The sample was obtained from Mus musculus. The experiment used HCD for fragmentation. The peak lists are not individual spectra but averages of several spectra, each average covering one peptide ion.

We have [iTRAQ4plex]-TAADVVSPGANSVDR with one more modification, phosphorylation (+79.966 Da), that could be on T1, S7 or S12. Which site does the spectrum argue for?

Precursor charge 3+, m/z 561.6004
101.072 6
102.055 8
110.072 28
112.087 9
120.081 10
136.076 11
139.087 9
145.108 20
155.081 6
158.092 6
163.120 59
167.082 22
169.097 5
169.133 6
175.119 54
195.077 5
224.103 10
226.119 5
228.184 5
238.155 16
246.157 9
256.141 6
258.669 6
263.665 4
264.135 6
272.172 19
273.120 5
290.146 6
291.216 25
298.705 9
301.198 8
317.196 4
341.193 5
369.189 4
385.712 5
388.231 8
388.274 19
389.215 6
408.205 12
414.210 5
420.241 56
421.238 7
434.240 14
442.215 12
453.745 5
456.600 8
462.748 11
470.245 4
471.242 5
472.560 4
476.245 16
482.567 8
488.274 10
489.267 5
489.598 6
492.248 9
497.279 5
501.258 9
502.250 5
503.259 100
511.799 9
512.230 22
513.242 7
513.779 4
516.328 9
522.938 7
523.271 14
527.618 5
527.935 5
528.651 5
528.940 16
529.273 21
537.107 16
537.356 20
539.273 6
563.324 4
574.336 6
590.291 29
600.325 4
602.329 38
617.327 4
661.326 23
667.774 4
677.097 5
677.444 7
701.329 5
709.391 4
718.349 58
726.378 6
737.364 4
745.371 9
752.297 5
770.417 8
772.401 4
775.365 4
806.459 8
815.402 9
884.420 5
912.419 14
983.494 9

The modified site is S7, giving [iTRAQ4plex]-TAADVVS[Phospho]PGANSVDR. Evidence: y5 at 590.291, y6 at 661.326 and y7 at 718.349. Fits S7. Does not fit S12. What is seen for b1 at 246.157, b4 at 503.259 and b5 at 602.329 fits S7 and does not fit T1.

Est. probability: 99%
Fragment annotation:
y1	175.119
y2	290.146
y3	389.215
y4	476.245
y5	590.291
y6	661.326
y7	718.349
y8	815.402
y8++	408.205
b1	246.157
b2	317.196
b3	388.231
b4	503.259
b5	602.329
y1-NH3	158.092
y2-NH3	273.120
y7-NH3	701.329
y9-H3PO4	884.420
y10-H3PO4	983.494
y10-H3PO4++	492.248
b7-H3PO4	770.417
a5	574.336
p-H3PO4+++	528.940
int. PGA	226.119
imm. R-NH3	112.087
tag ion	145.108
p-H3PO4+++ isotope	529.273